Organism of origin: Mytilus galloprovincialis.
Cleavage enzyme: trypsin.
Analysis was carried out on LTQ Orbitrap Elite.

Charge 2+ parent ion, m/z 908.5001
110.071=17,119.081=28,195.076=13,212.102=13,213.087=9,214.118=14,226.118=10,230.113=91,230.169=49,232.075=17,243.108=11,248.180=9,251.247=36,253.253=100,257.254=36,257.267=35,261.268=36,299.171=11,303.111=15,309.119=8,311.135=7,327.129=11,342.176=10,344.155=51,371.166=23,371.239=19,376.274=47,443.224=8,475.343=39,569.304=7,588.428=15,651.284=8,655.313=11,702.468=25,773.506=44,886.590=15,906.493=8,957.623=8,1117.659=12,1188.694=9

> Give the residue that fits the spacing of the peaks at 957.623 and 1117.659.
That is a gap of 160.036, so it matches cysteine (C) with carbamidomethylation (residue mass 160.031).

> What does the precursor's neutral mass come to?
Multiplying (m/z − 1.00728) by 2 gives a neutral mass of 1814.986 Da.

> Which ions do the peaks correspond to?
376.274: y1 +K[TMT6plex], 475.343: y2 +V, 588.428: y3 +I, 702.468: y4 +N, 773.506: y5 +A, 886.590: y6 +I, 957.623: y7 +A, 1117.659: y8 +C[Carbamidomethyl], 1188.694: y9 +A, 230.113: b2 +TQ, 344.155: b3 +N, 443.224: b4 +V, 212.102: b2-H2O, 213.087: b2-NH3, 327.129: b3-NH3, 214.118: internal NV, 232.075: internal AC[Carbamidomethyl], 243.108: internal QN, 299.171: internal IAN, 303.111: internal AAC[Carbamidomethyl], 342.176: internal QNV, 230.169: intact tag

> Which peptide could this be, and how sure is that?
TQNVNAAC[Carbamidomethyl]AIANIVK[TMT6plex]
Confidence: very high

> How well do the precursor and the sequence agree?
The calculated value is m/z 908.5011, and the resulting error is -1.1 ppm.

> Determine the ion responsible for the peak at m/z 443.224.
The ion b4 accounts for m/z 443.224: the first 4 residues (TQNV), charge 1+.

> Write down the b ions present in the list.
b2, b3 and b4.

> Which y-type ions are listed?
y1, y2, y3, y4, y5, y6, y7, y8 and y9.